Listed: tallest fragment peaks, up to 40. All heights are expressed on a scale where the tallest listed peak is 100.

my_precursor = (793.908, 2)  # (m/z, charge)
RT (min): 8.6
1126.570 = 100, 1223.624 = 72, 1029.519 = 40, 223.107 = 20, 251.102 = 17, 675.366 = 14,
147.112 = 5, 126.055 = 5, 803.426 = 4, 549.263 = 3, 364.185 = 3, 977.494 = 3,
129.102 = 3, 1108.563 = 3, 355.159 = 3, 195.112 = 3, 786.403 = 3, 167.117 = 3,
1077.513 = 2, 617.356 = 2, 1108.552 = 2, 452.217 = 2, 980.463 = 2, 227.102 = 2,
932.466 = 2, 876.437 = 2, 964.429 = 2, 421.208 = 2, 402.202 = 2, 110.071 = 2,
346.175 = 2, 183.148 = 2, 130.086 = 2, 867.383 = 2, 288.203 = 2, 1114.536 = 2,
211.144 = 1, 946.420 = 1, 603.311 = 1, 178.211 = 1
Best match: SYLPPPEQPSSGSLK
Estimated confidence: 99%
PTMs: none
Explained intensity: 91%
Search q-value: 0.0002
Neutral mass: 1585.801 Da
What each peak is: 129.102 (y1-H2O), 130.086 (y1-NH3), 147.112 (y1), 167.117 (internal-PP-CO), 183.148 (internal-LP-CO), 195.112 (internal-PP), 211.144 (internal-LP), 223.107 (a2), 227.102 (internal-PE), 251.102 (b2), 346.175 (b3-H2O), 355.159 (internal-PEQ), 364.185 (b3), 421.208 (internal-PPPE), 452.217 (internal-PPEQ), 549.263 (internal-PPPEQ), 603.311 (y12-H2O(2+)), 675.366 (y7), 786.403 (y8-NH3), 803.426 (y8), 932.466 (y9), 1029.519 (y10), 1108.563 (y11-H2O), 1126.570 (y11), 1223.624 (y12)

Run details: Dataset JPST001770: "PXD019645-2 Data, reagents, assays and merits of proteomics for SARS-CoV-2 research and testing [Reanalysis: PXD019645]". Peptides were generated by digestion with trypsin. What were the spectra measured on? Orbitrap Fusion Lumos.